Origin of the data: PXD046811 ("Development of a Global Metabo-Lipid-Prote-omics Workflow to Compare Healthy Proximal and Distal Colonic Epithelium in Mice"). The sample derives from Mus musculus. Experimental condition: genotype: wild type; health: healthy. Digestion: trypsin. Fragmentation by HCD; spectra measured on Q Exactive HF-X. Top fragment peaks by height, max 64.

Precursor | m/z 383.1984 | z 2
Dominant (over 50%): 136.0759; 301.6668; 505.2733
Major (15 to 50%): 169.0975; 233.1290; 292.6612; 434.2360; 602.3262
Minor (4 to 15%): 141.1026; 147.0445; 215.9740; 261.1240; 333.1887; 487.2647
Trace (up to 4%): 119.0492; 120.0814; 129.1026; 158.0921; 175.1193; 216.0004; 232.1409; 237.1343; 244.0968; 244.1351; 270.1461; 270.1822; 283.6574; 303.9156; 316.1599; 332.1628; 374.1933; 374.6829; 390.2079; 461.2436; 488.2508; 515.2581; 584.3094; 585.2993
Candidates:
1) YPATTGR (high, 99%)
Formula: C33H52N10O11; Calculated monoisotopic mass: 764.3817 Da; Error: +0.7 ppm; Share of listed intensity explained: 92%; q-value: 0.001; Source protein: Peroxiredoxin-6 (Prdx6, O08709); Measured neutral mass: 764.382 Da
Identified fragments: 301.6668 = y6++, 505.2733 = y5, 136.0759 = Imm-Y, 602.3262 = y6, 434.2360 = y4, 292.6612 = y6-H2O++, 233.1290 = a2, 169.0975 = internal-PA, 141.1026 = internal-PA-CO, 261.1240 = b2, 333.1887 = y3, 487.2647 = y5-H2O, 175.1193 = y1, 488.2508 = y5-NH3, 332.1628 = b3, 158.0921 = y1-NH3, 316.1599 = y3-NH3, 585.2993 = y6-NH3, 374.6829 = precursor-NH3++, 232.1409 = y2, 244.1351 = y5-H2O++, 270.1461 = internal-PAT, 374.1933 = precursor-H2O++